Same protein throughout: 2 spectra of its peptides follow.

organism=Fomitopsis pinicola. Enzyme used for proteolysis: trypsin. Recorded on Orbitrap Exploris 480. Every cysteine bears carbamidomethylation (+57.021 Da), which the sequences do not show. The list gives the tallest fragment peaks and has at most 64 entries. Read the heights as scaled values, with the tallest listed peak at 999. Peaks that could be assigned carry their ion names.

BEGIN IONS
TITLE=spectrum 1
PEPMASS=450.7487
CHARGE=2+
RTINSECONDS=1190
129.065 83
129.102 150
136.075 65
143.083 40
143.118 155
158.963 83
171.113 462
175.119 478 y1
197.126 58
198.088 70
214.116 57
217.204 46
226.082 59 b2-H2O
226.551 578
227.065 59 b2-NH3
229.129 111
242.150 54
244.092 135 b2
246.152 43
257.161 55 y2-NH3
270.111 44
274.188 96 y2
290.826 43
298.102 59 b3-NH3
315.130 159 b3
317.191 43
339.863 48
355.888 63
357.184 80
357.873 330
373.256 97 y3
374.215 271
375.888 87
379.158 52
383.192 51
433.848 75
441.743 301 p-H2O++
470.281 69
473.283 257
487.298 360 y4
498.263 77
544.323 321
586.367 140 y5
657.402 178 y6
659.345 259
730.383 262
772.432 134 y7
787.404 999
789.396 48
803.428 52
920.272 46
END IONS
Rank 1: QDAVNVVR
Est. probability: 0.99

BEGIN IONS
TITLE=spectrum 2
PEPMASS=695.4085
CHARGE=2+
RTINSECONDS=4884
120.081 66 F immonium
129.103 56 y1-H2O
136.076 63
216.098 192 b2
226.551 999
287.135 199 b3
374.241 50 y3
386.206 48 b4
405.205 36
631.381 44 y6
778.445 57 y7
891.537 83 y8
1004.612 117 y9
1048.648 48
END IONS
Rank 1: TNAVLLFGSIVQK
Est. probability: 0.99

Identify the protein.
TOG domain-containing protein (FOMPIDRAFT_128315, S8DZQ3, Fomitopsis schrenkii).